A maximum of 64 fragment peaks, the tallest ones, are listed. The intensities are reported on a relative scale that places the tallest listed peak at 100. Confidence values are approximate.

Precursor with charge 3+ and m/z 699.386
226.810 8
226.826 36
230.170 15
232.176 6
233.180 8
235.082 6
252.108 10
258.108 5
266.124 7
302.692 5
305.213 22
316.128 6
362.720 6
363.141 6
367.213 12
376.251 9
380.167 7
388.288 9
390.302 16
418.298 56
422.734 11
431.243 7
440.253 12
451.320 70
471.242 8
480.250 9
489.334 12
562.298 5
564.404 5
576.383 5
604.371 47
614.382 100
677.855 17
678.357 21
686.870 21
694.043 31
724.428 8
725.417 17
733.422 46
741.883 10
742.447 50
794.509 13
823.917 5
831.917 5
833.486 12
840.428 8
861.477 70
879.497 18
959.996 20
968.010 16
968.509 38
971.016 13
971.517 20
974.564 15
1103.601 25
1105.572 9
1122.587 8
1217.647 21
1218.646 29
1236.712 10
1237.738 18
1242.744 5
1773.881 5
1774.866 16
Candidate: (+304.21)-LWEQIENHQYK(+304.21) [firm, 99%]
PTMs: a TMTpro tag on the N-terminus and a TMTpro tag on K11; Monoisotopic mass: 2095.1348 Da; Explained intensity: 63%; Cleavages seen: 10 of 10; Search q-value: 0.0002; Species: Bdellovibrio bacteriovorus; Precursor neutral mass: 2095.136 Da; Residues whose order the peaks leave open: none
Peaks accounted for:
| m/z | ion |
|---|---|
| 614.382 | y(2) |
| 861.477 | b(4) |
| 451.320 | y(1) |
| 418.298 | b(1) |
| 742.447 | y(3) |
| 604.371 | b(2) |
| 733.422 | b(3) |
| 1218.646 | y(7)-NH3 |
| 1103.601 | b(6) |
| 305.213 | intact tag |
| 1217.647 | b(7) |
| 678.357 | b(8)++ iso1 |
| 879.497 | y(4) |
| 725.417 | y(3)-NH3 |
| 677.855 | b(8)++ |
| 390.302 | a(1) |
| 974.564 | b(5) |
| 440.253 | y(4)++ |
| 833.486 | a(4) |
| 741.883 | b(9)++ |
| 252.108 | int NH |
| 1105.572 | y(6)-NH3 |
| 1122.587 | y(6) |
| 724.428 | y(3)-H2O |
| 380.167 | int NHQ |
| 266.124 | int HQ |
| 316.128 | int WE |
| 258.108 | int EQ |
| 576.383 | a(2) |

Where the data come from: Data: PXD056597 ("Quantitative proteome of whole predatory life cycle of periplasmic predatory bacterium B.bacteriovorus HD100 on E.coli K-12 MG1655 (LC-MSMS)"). Origin (species): Bdellovibrio bacteriovorus HD100. Conditions of this sample: strain: HD100 and K-12 MG1655; material: cell pellet; genotype: wild type; medium: Ca/HEPES buffer. Digested with trypsin. These spectra were measured on Orbitrap Fusion Lumos.